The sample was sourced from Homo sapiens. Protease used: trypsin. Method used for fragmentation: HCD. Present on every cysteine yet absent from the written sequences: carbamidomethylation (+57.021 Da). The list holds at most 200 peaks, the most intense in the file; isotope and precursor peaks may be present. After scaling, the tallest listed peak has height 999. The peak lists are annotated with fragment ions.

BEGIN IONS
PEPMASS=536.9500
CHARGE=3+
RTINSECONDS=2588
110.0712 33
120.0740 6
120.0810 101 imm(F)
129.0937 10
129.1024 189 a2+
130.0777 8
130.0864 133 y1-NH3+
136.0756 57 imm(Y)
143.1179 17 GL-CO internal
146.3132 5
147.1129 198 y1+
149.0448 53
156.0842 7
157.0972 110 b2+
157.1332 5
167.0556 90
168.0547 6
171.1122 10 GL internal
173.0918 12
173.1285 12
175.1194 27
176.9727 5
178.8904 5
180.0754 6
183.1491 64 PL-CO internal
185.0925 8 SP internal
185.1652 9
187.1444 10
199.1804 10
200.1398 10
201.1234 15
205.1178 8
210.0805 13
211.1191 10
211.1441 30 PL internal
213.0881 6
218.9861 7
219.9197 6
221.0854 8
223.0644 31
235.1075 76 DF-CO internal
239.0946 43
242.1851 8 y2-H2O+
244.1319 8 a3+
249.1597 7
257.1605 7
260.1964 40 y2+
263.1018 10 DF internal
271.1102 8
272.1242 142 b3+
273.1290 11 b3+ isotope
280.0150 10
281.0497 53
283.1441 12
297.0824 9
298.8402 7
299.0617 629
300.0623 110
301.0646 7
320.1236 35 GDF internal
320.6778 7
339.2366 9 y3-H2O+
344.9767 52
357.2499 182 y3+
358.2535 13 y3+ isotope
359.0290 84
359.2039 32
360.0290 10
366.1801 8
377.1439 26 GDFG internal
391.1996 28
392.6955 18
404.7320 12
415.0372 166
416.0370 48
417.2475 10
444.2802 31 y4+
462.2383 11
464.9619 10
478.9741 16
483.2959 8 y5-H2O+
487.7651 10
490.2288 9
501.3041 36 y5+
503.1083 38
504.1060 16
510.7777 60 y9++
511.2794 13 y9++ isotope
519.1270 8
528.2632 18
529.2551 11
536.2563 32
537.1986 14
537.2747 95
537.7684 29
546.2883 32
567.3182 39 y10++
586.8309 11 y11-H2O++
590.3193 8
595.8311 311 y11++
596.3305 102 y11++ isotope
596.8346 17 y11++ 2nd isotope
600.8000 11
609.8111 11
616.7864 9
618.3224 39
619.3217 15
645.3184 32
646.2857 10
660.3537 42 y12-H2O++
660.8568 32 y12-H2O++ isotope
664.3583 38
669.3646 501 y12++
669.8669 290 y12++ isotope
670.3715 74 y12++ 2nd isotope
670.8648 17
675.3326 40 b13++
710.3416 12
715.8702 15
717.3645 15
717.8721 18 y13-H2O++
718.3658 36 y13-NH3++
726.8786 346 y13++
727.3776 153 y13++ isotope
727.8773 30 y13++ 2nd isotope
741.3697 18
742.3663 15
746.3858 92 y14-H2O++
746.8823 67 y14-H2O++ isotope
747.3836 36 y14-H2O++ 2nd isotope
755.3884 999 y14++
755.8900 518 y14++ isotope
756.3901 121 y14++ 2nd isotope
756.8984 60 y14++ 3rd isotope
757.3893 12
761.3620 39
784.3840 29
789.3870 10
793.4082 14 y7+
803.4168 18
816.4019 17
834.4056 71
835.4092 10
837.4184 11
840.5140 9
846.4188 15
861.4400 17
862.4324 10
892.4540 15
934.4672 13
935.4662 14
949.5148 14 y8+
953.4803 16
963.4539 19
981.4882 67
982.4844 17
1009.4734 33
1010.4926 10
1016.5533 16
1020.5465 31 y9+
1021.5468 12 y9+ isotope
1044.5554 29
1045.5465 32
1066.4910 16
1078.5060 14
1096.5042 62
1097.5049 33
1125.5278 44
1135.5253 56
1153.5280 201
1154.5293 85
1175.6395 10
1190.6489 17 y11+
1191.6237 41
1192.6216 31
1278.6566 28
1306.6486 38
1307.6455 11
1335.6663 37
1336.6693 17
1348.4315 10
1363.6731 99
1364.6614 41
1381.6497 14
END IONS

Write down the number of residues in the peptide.
Peptide length = 15 residues.

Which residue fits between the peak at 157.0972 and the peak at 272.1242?
It works out to 115.0270, which fits aspartate (D) (residue mass 115.0269).

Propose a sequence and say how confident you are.
VGDFGLAREYGSPLK (prob. 0.99)

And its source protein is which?
Cyclin-dependent kinase 11A (CDK11A, Q9UQ88), residues 566 to 580; the same sequence is also encoded elsewhere (other genes: 1).

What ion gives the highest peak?
m/z 755.3884 is labelled y14++, which refers to the last 14 residues (GDFGLAREYGSPLK), charge 2+.